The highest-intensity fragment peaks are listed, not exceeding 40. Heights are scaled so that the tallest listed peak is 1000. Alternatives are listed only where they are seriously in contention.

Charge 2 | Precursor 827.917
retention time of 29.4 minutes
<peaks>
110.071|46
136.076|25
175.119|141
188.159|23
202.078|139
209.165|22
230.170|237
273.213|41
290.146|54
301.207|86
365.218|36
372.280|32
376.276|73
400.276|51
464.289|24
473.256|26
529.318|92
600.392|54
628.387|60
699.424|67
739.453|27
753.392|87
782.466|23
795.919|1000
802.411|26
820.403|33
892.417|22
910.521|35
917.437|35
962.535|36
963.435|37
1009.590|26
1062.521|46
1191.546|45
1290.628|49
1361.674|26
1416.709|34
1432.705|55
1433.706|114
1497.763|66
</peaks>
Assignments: 795.92 (precursor-CH4SO²⁺), 230.17 (cleaved tag), 175.12 (y_1), 529.32 (b_3), 301.21 (b_1), 699.42 (b_5), 628.39 (b_4), 290.15 (y_2), 600.39 (a_4), 400.28 (b_2), 1290.63 (y_11-CH4SO), 1062.52 (y_9-CH4SO), 273.21 (a_1), 910.52 (b_7-CH4SO), 372.28 (a_2), 1009.59 (b_8-CH4SO), 136.08 (Imm-Y), 782.47 (b_6-CH4SO), 892.42 (y_7-CH4SO)
First choice: [+229.1629]-AVEVAM[+15.9949]QVYEDR
Certainty: very high
Matched intensity: 68%; Cleavages seen: 7 of 11; Observed mass: 1653.819 Da

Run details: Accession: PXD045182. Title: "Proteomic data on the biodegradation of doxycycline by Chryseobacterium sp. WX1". The sample under study is from Chryseobacterium sp. P567. Sample details: strain: WX1; material: cells; time: 24 h; medium: doxycycline degradation medium. Protease used: trypsin. Instrument: Orbitrap Exploris 480 (fragmentation by HCD).